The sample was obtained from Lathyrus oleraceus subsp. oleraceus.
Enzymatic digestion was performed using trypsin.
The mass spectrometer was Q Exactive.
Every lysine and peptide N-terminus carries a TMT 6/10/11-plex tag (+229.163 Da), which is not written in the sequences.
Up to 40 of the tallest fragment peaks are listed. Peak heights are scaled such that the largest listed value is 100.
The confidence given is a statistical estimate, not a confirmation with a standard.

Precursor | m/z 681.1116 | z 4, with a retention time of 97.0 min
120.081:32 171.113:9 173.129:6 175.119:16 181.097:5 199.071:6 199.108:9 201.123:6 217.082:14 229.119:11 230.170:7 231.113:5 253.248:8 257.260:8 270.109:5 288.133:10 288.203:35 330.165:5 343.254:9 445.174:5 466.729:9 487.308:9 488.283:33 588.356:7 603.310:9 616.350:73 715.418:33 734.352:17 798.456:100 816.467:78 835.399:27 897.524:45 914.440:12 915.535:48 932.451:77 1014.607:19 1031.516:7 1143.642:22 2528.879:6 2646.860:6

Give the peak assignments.
120.081 is imm F, 171.113 is internal PT-28, 173.129 is internal VT-28, 175.119 is y1, 181.097 is internal PT-18, 199.071 is internal SE-18, 199.108 is internal PT, 201.123 is internal VT, 217.082 is internal SE, 229.119 is internal EV, 230.170 is whole tag, 288.203 is y2, 330.165 is internal EVT, 343.254 is b1, 445.174 is internal PTMD, 466.729 is y8^2, 487.308 is b3, 488.283 is y4, 588.356 is a4, 603.310 is y5, 616.350 is b4, 715.418 is b5, 734.352 is y6, 798.456 is b6-18, 816.467 is b6, 835.399 is y7, 897.524 is b7-18, 914.440 is y8-18, 915.535 is b7, 932.451 is y8, 1014.607 is b8, 1031.516 is y9, 1143.642 is b9

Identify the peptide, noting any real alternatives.
IGSEVTVVEFASEIVPTMDAEIR - secure, 99%